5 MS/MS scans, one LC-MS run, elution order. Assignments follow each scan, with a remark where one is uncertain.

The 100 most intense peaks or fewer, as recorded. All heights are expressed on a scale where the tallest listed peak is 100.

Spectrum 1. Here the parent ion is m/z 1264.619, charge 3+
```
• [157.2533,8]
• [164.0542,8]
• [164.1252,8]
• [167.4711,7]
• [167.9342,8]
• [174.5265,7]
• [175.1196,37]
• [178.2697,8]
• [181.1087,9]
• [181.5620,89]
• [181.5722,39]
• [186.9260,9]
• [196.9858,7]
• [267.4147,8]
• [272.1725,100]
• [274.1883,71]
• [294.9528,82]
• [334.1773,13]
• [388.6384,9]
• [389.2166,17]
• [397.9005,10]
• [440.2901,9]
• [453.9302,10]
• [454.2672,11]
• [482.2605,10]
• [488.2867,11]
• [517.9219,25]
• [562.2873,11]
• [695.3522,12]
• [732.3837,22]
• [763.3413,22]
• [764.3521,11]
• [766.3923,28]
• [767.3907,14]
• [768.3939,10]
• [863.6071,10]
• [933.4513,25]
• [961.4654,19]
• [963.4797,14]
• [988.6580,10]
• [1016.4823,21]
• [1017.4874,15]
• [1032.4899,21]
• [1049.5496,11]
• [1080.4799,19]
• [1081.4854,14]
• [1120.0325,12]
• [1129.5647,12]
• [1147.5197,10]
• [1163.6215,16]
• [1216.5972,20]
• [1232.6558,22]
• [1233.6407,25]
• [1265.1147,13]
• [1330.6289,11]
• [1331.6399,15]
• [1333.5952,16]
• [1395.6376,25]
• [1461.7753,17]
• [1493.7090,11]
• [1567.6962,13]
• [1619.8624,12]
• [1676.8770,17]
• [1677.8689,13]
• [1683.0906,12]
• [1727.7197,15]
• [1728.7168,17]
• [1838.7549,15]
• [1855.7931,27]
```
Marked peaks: 175.12 y1, 274.19 y2, 389.22 y3, 488.29 y4, 763.34 y6, 933.45 y7, 1080.48 y8, 482.26 b5, 766.39 b7, 1049.55 b10, 1461.78 b14, 1619.86 b16, 1676.88 b17, 1016.48 y8-64, 1493.71 y12-64, 454.27 a5, 695.35 int PEALFH, 767.39 b7 13C, 768.39 b7 13C2, 1017.49 y8-64 13C, 1081.49 y8 13C, 1677.87 b17 13C
Best candidate: APEALFHPSVLGLESAGIDQTTYNSIM[+15.9949]K[+42.0106]C[+57.0215]DVDVR
Assignment confidence: 90%

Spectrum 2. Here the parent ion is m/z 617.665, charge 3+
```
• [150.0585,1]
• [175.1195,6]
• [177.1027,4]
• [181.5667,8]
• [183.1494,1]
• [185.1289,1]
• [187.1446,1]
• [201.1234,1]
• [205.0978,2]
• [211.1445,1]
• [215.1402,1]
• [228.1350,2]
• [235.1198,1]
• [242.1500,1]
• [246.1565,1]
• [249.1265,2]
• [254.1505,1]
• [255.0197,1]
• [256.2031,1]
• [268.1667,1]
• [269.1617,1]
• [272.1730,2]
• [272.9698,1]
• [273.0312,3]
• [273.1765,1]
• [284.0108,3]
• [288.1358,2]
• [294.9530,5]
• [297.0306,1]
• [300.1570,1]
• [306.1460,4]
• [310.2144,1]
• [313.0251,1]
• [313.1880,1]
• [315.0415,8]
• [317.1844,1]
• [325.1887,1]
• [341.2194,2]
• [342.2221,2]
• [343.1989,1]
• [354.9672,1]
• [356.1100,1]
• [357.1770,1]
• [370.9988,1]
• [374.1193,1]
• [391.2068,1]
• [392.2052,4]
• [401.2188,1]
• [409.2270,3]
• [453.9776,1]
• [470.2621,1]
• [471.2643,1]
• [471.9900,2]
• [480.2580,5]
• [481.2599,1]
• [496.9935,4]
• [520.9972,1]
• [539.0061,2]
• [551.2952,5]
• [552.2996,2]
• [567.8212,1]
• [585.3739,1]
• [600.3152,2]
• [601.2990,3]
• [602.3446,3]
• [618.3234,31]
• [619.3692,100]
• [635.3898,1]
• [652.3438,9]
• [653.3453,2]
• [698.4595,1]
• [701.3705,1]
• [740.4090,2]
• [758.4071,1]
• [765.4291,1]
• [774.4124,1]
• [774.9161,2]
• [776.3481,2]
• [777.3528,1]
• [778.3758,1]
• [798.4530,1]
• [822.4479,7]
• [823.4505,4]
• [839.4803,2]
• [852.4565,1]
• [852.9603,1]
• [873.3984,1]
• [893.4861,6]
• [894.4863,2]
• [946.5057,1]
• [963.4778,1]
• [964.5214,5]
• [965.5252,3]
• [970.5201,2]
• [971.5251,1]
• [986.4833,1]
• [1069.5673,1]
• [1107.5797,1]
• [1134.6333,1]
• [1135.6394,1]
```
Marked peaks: 175.12 y1, 740.41 y6, 839.48 y7, 970.52 y8, 1107.58 y9, 774.41 y13(2+), 852.46 y15(2+), 205.10 b2, 822.45 y7-17, 177.10 a2, 774.92 y13(2+) 13C, 823.45 y7-17 13C, 852.96 y15(2+) 13C, 971.53 y8 13C
Best candidate: FGVK[+42.0106]NGVHMVFASFIR
Assignment confidence: 90%

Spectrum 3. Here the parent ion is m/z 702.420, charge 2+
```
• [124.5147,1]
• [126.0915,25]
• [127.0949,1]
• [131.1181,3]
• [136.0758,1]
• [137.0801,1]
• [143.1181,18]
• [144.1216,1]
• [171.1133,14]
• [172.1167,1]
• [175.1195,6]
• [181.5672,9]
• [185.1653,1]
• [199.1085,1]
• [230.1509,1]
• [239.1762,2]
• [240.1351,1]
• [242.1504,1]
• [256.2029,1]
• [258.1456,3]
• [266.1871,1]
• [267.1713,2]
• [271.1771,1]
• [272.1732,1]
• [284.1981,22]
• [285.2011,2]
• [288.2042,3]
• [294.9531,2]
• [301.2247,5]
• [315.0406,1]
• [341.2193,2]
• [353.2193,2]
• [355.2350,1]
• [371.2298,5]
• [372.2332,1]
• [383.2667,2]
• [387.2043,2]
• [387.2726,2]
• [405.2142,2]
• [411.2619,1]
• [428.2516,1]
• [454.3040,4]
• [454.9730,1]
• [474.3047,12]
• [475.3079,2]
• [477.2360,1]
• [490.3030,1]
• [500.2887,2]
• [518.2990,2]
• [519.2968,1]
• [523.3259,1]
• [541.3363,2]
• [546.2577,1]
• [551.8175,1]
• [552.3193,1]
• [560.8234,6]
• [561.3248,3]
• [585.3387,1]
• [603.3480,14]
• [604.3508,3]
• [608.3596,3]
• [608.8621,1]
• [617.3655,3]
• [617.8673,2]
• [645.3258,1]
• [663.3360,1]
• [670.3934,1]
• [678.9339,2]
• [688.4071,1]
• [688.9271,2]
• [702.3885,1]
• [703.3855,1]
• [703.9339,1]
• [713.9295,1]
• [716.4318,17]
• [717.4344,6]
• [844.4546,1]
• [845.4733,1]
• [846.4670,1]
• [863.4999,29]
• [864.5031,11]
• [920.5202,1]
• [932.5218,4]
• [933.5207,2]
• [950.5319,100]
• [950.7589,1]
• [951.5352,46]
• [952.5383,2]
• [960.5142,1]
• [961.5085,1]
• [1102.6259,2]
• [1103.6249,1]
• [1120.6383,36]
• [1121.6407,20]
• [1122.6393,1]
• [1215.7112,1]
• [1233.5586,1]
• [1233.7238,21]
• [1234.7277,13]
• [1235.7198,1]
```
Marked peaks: 175.12 y1, 288.20 y2, 387.27 y3, 474.30 y4, 603.35 y5, 716.43 y6, 863.50 y7, 950.53 y8, 1120.64 y9, 560.82 y9(2+), 1233.72 y10, 617.37 y10(2+), 171.11 b2, 284.20 b3, 454.30 b4, 541.34 b5, 688.41 b6, 271.18 y2-17, 585.34 y5-18, 846.47 y7-17, 932.52 y8-18, 1102.63 y9-18, 551.82 y9-18(2+), 1215.71 y10-18, 608.36 y10-18(2+), 266.19 b3-18, 523.33 b5-18, 670.39 b6-18, 143.12 a2, 256.20 a3, 230.15 int K[+42.0106]S-28, 240.14 int K[+42.0106]S-18, 258.15 int K[+42.0106]S, 353.22 int LK[+42.0106]S-18, 371.23 int LK[+42.0106]S, 383.27 int VLK[+42.0106], 387.20 int K[+42.0106]SF-18, 405.21 int K[+42.0106]SF, 477.24 int SFLE, 518.30 int LK[+42.0106]SF, 126.09 Imm-K(ac)-17, 127.09 Imm-K(ac)-17 13C, 144.12 a2 13C, 172.12 b2 13C, 285.20 b3 13C, 372.23 int LK[+42.0106]S 13C, 475.31 y4 13C, 552.32 y9-18(2+) 13C, 561.32 y9(2+) 13C, 604.35 y5 13C, 608.86 y10-18(2+) 13C, 617.87 y10(2+) 13C, 717.43 y6 13C, 864.50 y7 13C, 933.52 y8-18 13C, 951.54 y8 13C, 952.54 y8 13C2, 1103.62 y9-18 13C, 1121.64 y9 13C, 1122.64 y9 13C2, 1234.73 y10 13C
Best candidate: AVLK[+42.0106]SFLESVIR
Assignment confidence: 99%

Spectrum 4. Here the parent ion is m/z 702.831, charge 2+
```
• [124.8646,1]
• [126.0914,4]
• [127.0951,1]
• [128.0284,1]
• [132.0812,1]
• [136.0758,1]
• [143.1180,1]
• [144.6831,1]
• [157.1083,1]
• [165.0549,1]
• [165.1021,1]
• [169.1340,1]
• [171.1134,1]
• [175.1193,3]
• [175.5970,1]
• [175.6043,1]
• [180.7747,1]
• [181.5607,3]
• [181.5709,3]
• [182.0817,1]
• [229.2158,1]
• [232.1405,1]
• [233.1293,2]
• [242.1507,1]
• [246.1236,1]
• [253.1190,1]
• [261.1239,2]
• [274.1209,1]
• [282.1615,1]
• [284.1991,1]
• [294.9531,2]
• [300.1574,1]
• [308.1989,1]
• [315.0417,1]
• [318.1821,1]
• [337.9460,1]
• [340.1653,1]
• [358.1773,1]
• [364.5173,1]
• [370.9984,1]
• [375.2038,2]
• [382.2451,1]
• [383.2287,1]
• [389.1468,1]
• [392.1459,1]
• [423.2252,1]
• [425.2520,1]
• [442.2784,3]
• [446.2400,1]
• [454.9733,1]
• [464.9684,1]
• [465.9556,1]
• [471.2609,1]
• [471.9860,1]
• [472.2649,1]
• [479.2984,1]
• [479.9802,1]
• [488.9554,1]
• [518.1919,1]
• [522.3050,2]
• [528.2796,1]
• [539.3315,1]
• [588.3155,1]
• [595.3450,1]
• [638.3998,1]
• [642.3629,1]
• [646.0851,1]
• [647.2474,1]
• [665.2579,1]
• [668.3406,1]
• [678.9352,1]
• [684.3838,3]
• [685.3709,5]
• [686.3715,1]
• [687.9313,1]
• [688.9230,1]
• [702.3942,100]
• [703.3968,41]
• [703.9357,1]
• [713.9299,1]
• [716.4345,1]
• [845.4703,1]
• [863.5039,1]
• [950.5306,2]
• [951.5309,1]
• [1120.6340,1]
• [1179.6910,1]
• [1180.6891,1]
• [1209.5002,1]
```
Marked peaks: 182.08 y1, 253.12 y2, 423.23 y3, 274.12 b2, 389.15 b3, 518.19 b4, 665.26 b5, 647.25 b5-18, 246.12 a2, 126.09 Imm-K(ac)-17, 136.08 Imm-Y, 143.12 Imm-K(ac), 127.10 Imm-K(ac)-17 13C
Best candidate: SWDEFIGFK[+42.0106]AY
Assignment confidence: 90%

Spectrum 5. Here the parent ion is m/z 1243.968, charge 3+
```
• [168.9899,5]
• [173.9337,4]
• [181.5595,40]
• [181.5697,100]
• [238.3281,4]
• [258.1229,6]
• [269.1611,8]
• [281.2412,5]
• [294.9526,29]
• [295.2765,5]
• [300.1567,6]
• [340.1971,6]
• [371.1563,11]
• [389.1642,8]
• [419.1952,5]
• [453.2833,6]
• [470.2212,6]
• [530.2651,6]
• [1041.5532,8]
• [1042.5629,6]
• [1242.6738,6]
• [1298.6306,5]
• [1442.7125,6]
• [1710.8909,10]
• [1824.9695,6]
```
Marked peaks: 269.16 y2, 340.20 y3, 453.28 y4, 1041.55 y10, 1710.89 y17, 258.12 b2, 389.16 b3, 371.16 b3-18, 470.22 b4-18, 1042.56 y10 13C
Best candidate: WAMVVENGIVTYAAK[+42.0106]ETNPGTDVTVSSVESVLAHL
Assignment confidence: 60%

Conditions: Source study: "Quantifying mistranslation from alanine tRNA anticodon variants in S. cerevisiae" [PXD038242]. organism=Saccharomyces cerevisiae. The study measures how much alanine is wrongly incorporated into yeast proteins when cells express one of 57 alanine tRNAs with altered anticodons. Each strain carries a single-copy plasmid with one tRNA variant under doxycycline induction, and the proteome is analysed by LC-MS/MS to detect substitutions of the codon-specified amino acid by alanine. The sample: material: cells; medium: medium lacking leucine and uracil. The digestion used trypsin. Recorded with HCD fragmentation (instrument: Orbitrap Eclipse).